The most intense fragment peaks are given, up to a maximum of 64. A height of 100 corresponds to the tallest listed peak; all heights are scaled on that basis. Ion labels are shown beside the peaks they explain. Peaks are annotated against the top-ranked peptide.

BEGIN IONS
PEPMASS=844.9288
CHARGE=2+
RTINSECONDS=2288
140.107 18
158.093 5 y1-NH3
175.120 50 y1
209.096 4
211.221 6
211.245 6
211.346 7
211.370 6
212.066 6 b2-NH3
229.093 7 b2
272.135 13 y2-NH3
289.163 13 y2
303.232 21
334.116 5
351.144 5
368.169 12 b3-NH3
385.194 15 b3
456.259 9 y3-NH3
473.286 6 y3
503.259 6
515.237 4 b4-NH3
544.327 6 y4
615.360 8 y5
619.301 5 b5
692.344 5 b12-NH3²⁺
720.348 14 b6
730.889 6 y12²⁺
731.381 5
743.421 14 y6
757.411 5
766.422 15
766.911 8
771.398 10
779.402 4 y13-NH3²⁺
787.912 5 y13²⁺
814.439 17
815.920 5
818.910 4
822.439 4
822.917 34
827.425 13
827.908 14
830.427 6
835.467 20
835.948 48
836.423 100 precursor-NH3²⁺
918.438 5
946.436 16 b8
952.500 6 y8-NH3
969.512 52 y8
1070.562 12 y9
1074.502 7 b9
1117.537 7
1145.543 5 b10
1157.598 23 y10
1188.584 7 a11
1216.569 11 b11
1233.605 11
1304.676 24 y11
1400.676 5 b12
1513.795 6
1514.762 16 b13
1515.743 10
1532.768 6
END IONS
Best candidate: NNRFSTPEQAAK(+56.03)NR
Estimated confidence: fairly high, 90%
PTMs: propionylation on K12
Chemical formula: C70H113N25O24
Theoretical neutral mass: 1687.8390 Da
Error: +2.4 ppm
Cleavages seen: 12 of 13
Neutral mass: 1687.843 Da
Order taken from the database: P7-E8

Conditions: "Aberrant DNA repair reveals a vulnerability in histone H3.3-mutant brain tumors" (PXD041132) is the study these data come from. This sample is of Homo sapiens origin. Sample conditions: strain: U2OS; material: cells (histone gel bands from total extract). Digestion of the proteins employed trypsin. Fragment spectra were generated by HCD and measured on Q Exactive HF.